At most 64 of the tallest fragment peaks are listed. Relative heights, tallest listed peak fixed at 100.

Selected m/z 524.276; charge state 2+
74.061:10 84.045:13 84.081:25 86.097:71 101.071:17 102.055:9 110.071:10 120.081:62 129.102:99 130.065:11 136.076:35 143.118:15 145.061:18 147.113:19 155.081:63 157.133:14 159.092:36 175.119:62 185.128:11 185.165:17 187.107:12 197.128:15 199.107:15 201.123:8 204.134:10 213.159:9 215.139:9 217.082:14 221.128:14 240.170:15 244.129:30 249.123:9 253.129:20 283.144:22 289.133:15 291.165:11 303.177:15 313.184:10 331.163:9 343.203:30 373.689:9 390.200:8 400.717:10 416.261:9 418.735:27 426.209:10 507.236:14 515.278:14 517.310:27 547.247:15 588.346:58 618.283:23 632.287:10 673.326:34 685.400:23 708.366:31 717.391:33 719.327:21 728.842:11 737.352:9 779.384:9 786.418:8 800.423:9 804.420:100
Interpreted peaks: 175.12: y1 +R, 303.18: y2 +Q, 416.26: y3 +L, 517.31: y4 +T, 588.35: y5 +A, 717.39: y6 +Q[Deamidated], 804.42: y7 +S, 145.06: b2 +SG, 244.13: b3 +V, 331.16: b4 +S, 632.29: b7 +Q[Deamidated]AT, 74.06: imm(T), 84.05: imm(Q-NH3), 86.10: imm(L/I), 101.07: imm(Q)
Match: SGVSQ[Deamidated]ATLQR
Confidence: firm, 99%
Other possibilities: none in contention
Molecular formula: C42H74N14O17
Calculated monoisotopic mass: 1046.5356 Da
Bond coverage: 8 of 9

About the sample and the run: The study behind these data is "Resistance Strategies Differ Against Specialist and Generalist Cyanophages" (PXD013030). Experimental condition: organism: Synechococcus; treatment: uninfected. Digest: trypsin. Setup: Q Exactive, HCD.